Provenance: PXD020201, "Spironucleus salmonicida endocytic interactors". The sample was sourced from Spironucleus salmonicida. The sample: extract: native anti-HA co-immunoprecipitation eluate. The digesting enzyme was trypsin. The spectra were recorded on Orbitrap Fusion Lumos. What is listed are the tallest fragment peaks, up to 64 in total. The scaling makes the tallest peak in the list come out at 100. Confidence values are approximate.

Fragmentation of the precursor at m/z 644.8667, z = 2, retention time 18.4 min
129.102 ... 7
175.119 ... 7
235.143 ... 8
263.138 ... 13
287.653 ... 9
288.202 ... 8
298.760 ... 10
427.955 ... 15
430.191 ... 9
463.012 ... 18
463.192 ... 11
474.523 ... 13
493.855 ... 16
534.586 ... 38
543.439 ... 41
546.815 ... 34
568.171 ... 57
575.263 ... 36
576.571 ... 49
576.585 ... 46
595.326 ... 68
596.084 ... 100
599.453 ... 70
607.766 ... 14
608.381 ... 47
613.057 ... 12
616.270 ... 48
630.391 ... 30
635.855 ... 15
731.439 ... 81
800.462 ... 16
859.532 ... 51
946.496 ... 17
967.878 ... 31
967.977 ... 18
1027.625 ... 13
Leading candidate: VSNEKTTLQIR - 99%
Mods: none | Elemental formula: C54H97N17O19 | Monoisotopic mass: 1287.7147 Da | Error: +3.2 ppm | Organism: Spironucleus salmonicida | Observed mass: 1287.719 Da | Residues the ladder does not order: S2-E4, T7-Q9
Annotated peaks:
129.102 ... 7 unassigned
175.119 ... 7 y1
235.143 ... 8 unassigned
263.138 ... 13 unassigned
287.653 ... 9 unassigned
288.202 ... 8 y2
298.760 ... 10 unassigned
427.955 ... 15 unassigned
430.191 ... 9 b4
463.012 ... 18 unassigned
463.192 ... 11 unassigned
474.523 ... 13 unassigned
493.855 ... 16 unassigned
534.586 ... 38 unassigned
543.439 ... 41 unassigned
546.815 ... 34 unassigned
568.171 ... 57 unassigned
575.263 ... 36 unassigned
576.571 ... 49 unassigned
576.585 ... 46 unassigned
595.326 ... 68 y10++
596.084 ... 100 unassigned
599.453 ... 70 unassigned
607.766 ... 14 unassigned
608.381 ... 47 unassigned
613.057 ... 12 unassigned
616.270 ... 48 unassigned
630.391 ... 30 y5
635.855 ... 15 precursor-H2O++
731.439 ... 81 y6
800.462 ... 16 unassigned
859.532 ... 51 y7
946.496 ... 17 unassigned
967.878 ... 31 unassigned
967.977 ... 18 unassigned
1027.625 ... 13 unassigned